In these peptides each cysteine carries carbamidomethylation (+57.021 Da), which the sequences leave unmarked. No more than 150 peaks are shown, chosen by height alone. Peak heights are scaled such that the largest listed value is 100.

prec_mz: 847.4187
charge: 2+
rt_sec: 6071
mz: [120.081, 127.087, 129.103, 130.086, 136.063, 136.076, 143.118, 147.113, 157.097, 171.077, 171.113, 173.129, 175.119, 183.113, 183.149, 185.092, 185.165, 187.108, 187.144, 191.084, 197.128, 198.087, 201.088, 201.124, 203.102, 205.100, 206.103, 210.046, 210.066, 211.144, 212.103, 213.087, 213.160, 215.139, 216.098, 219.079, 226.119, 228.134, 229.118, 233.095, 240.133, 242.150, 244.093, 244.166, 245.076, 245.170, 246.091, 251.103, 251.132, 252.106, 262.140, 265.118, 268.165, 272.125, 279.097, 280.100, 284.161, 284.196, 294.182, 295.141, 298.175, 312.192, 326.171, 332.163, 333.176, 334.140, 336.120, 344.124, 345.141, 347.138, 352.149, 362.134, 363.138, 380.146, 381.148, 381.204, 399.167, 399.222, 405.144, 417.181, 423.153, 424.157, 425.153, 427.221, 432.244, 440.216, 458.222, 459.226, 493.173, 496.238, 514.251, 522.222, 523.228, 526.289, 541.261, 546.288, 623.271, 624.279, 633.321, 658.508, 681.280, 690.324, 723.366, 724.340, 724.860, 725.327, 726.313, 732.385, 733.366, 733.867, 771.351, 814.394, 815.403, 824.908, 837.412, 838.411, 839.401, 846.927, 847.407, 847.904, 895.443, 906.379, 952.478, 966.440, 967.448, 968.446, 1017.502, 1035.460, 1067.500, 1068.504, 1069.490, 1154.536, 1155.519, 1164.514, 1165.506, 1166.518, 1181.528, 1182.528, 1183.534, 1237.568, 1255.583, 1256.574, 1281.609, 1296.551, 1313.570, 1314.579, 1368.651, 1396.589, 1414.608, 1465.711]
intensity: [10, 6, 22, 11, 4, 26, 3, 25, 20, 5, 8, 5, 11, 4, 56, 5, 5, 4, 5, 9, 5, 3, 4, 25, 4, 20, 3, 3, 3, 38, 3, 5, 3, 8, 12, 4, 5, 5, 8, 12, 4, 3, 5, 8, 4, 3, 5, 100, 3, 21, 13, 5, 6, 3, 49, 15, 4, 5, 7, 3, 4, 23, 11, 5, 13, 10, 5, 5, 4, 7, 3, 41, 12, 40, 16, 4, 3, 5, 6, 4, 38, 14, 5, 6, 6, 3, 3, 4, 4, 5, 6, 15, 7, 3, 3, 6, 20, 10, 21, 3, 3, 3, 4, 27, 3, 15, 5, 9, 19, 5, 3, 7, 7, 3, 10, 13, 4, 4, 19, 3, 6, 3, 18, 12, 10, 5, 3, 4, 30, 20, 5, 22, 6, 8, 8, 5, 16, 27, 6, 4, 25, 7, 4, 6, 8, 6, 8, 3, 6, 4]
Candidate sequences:
- DIPLTSN(+0.98)GYVSNVGEK, firm, 99%
Modifications: deamidation on N7
Chemical formula: C73H116N18O28
Precursor error: +1.3 ppm
Cleavages seen: 13 of 15
Protein match: Integrin alpha ina-1 (ina-1, Q03600)
Taxon: Caenorhabditis elegans
Measured neutral mass: 1692.823 Da
Order not shown by the fragments: D1-I2, G14-E15
Interpreted peaks:
129.103,y1-H2O
130.086,y1-NH3
136.076,imm Y
147.113,y1
201.124,a2
229.118,b2
294.182,internal-PLT-H2O
298.175,a3
312.192,internal-PLT
326.171,b3
333.176,y3
336.120,internal-N(+0.98)GY
399.222,internal-PLTS
423.153,internal-SN(+0.98)GY
424.157,internal-SN(+0.98)GY+i
432.244,y4
514.251,internal-PLTSN(+0.98)
546.288,y5
633.321,y6
724.340,b7-H2O
724.860,y14-NH3(2+)
725.327,b7-NH3
732.385,y7
733.366,y14(2+)
733.867,y14(2+)+i
838.411,precursor-H2O(2+)
895.443,y8
952.478,y9
1067.500,y10
1068.504,y10+i
1154.536,y11
1237.568,y12-H2O
1255.583,y12
1368.651,y13
1465.711,y14

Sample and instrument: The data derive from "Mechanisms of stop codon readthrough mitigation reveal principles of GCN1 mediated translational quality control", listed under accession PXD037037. Species listed for the study: Caenorhabditis elegans and Homo sapiens. Protease for the digest: trypsin. Note that the data were acquired on Q Exactive HF with HCD fragmentation.